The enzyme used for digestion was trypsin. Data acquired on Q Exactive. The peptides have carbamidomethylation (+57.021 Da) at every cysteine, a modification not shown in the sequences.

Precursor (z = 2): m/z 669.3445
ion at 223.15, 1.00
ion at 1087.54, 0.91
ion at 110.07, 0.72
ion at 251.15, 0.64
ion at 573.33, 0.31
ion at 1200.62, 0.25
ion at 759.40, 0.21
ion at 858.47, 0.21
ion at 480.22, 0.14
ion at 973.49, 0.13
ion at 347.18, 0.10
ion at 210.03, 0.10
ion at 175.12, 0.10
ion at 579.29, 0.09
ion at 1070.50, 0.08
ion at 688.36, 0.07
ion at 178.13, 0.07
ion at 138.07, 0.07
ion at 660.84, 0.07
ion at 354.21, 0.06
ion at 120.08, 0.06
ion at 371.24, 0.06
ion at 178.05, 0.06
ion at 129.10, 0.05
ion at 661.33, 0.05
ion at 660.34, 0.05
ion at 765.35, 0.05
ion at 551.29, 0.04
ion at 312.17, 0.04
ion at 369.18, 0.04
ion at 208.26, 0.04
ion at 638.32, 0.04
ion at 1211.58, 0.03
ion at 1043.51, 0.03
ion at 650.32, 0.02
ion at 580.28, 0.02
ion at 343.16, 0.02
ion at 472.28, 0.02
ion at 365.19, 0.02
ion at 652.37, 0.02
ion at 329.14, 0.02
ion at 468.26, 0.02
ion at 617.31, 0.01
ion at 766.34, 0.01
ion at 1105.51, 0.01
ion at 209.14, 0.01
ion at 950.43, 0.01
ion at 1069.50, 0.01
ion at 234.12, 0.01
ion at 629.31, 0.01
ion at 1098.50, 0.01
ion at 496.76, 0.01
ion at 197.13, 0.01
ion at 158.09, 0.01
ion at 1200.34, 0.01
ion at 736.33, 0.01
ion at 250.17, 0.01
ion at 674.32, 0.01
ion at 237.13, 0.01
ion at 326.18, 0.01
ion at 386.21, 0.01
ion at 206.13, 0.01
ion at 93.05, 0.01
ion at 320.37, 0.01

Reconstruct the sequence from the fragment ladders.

The precursor has m/z 669.3445 and charge 2+, which gives a neutral mass of 1336.674 Da.

y ladder, read from the C-terminal end, beginning with water plus a proton (19.018):
y1 175.12: +156.10 = R
y3 371.24: +196.12 = perhaps P + V (order unknown)
y4 472.28: +101.04 = T
y5 573.33: +101.05 = T
y6 688.36: +115.03 = D
y7 759.40: +71.04 = A
y8 858.47: +99.07 = V
y9 973.49: +115.02 = D
y10 1087.54: +114.05 = N
y11 1200.62: +113.08 = L/I
From the final y ion to the whole peptide (MH+): 137.06 = H

b ladder as read from the N-terminus, with a proton (1.007) as the base:
b2 251.15: +250.14 = perhaps H + L/I (order unknown)
b3 365.19: +114.04 = N
b4 480.22: +115.03 = D
b5 579.29: +99.07 = V
b6 650.32: +71.03 = A
b7 765.35: +115.03 = D

These singly charged ions give only part of the sequence: HLNDVADTT[gap 196.12]R. L = Leu or Ile.

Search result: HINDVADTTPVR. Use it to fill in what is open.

196.12: PV, 196.121 by calculation
Total: 1336.674 Da calculated, 1336.674 Da from the precursor.

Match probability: 0.99
Peak annotations:
110.07	imm(H)
158.09	y(1)-NH3
175.12	y(1)
197.13	internal-PV
223.15	a(2)
251.15	b(2)
329.14	internal-NDV
343.16	internal-IND
347.18	b(3)-H2O
354.21	y(3)-NH3
365.19	b(3)
371.24	y(3)
472.28	y(4)
480.22	b(4)
551.29	a(5)
573.33	y(5)
579.29	b(5)
650.32	b(6)
660.34	parent-H2O^2
660.84	parent-H2O^2 isotope
688.36	y(6)
759.40	y(7)
765.35	b(7)
858.47	y(8)
973.49	y(9)
1070.50	y(10)-NH3
1087.54	y(10)
1200.62	y(11)